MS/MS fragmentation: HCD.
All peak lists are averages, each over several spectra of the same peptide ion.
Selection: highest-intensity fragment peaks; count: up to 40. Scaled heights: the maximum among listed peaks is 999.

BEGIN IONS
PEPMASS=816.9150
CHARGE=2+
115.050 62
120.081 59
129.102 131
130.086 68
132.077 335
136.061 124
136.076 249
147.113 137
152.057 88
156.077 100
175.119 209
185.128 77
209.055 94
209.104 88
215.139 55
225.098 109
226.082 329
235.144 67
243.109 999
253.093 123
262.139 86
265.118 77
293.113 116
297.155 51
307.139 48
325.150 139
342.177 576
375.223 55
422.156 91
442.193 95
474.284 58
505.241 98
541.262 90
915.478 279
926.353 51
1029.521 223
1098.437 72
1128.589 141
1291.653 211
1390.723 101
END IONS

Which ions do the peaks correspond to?
* 129.102 = y1-H2O
* 130.086 = y1-NH3
* 136.076 = Y immonium
* 147.113 = y1
* 225.098 = b2-H2O
* 226.082 = b2-NH3
* 243.109 = b2
* 262.139 = y2
* 325.150 = b3-NH3
* 342.177 = b3
* 375.223 = y3
* 442.193 = PTNE internal
* 505.241 = b4
* 541.262 = PTNEV internal
* 915.478 = y8
* 1029.521 = y9
* 1128.589 = y10
* 1291.653 = y11
* 1390.723 = y12

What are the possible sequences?
NQVYVNPTNEVIDK
ID confidence: confident, 99%
Competing matches: none